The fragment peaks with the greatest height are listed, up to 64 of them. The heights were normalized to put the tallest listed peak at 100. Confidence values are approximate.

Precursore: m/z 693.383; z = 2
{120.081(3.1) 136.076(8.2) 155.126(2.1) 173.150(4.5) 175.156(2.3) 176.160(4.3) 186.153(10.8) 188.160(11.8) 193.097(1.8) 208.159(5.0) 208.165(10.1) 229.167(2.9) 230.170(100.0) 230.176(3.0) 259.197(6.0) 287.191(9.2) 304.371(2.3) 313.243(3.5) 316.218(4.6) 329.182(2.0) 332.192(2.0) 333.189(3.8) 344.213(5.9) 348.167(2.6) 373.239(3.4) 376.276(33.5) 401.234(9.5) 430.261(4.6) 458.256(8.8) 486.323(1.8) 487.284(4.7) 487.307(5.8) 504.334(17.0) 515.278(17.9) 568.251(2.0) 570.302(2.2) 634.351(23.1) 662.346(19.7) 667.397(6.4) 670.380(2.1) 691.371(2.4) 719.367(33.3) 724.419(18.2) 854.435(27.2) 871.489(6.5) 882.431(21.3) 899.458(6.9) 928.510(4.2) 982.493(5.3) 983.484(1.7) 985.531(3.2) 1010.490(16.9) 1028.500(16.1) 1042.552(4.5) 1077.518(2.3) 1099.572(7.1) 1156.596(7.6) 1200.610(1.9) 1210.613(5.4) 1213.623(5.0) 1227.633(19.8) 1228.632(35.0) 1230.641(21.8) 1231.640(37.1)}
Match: (tmt)-GGGGGFGYQK(tmt)
ID confidence: firm, 99%
Could also be: none in contention
Chemical formula: C57[13C]8H98N14[15N]2O17
Calculated mass: 1384.7505 Da
Backbone bonds with an ion: 9 of 9
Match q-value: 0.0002
Organism: Homo sapiens
Neutral mass: 1384.751 Da
Peak annotations:
{120.081(3.1)[Imm-F] 136.076(8.2)[Imm-Y] 155.126(2.1)[?] 173.150(4.5)[?] 175.156(2.3)[?] 176.160(4.3)[?] 186.153(10.8)[?] 188.160(11.8)[?] 193.097(1.8)[?] 208.159(5.0)[?] 208.165(10.1)[?] 229.167(2.9)[?] 230.170(100.0)[tag ion] 230.176(3.0)[?] 259.197(6.0)[a1] 287.191(9.2)[b1] 304.371(2.3)[?] 313.243(3.5)[?] 316.218(4.6)[a2] 329.182(2.0)[?] 332.192(2.0)[?] 333.189(3.8)[?] 344.213(5.9)[b2] 348.167(2.6)[?] 373.239(3.4)[a3] 376.276(33.5)[y1] 401.234(9.5)[b3] 430.261(4.6)[a4] 458.256(8.8)[b4] 486.323(1.8)[y2-H2O] 487.284(4.7)[a5] 487.307(5.8)[y2-NH3] 504.334(17.0)[y2] 515.278(17.9)[b5] 568.251(2.0)[?] 570.302(2.2)[?] 634.351(23.1)[a6] 662.346(19.7)[b6] 667.397(6.4)[y3] 670.380(2.1)[?] 691.371(2.4)[a7] 719.367(33.3)[b7] 724.419(18.2)[y4] 854.435(27.2)[a8] 871.489(6.5)[y5] 882.431(21.3)[b8] 899.458(6.9)[?] 928.510(4.2)[y6] 982.493(5.3)[a9] 983.484(1.7)[?] 985.531(3.2)[y7] 1010.490(16.9)[b9] 1028.500(16.1)[?] 1042.552(4.5)[y8] 1077.518(2.3)[?] 1099.572(7.1)[y9] 1156.596(7.6)[?] 1200.610(1.9)[?] 1210.613(5.4)[?] 1213.623(5.0)[?] 1227.633(19.8)[?] 1228.632(35.0)[?] 1230.641(21.8)[?] 1231.640(37.1)[?]}

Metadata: Organism of origin: Homo sapiens. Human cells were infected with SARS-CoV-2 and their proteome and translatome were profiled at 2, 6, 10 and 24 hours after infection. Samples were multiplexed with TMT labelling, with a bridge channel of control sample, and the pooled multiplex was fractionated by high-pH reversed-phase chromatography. Sample conditions: run type: fraction series; material: cells; fraction: 5. Peptides were generated by digestion with trypsin. Note that the data were acquired on Q Exactive HF with HCD fragmentation.